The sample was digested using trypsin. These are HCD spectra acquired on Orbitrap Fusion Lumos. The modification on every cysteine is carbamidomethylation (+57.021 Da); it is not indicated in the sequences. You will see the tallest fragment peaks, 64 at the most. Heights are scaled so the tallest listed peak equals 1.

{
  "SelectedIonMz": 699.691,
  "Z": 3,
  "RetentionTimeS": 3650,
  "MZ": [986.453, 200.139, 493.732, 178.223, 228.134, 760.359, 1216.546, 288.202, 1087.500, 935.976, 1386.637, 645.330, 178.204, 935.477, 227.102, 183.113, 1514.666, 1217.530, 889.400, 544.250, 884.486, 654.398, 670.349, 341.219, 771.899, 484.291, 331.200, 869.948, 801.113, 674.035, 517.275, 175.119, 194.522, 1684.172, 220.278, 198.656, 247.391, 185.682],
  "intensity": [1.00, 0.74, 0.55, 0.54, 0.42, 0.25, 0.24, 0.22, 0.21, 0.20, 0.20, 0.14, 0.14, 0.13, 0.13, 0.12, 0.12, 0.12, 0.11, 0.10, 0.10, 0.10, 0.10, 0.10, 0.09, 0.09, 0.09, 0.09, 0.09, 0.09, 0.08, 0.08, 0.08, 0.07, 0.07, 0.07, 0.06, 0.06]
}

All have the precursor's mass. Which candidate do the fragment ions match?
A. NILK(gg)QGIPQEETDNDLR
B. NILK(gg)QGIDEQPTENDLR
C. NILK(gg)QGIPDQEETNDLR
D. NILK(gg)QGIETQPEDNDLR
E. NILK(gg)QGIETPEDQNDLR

E fits best.

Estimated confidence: 99%
Fragment assignments: 175.119 (y1), 200.139 (a2), 227.102 (int PE), 228.134 (b2), 288.202 (y2), 341.219 (b3), 484.291 (int LK(gg)Q), 493.732 (y8²⁺), 517.275 (y4), 544.250 (y9²⁺), 645.330 (y5), 760.359 (y6), 889.400 (y7), 935.477 (y15²⁺), 935.976 (y15²⁺ isotope), 986.453 (y8), 1087.500 (y9), 1216.546 (y10), 1386.637 (y12)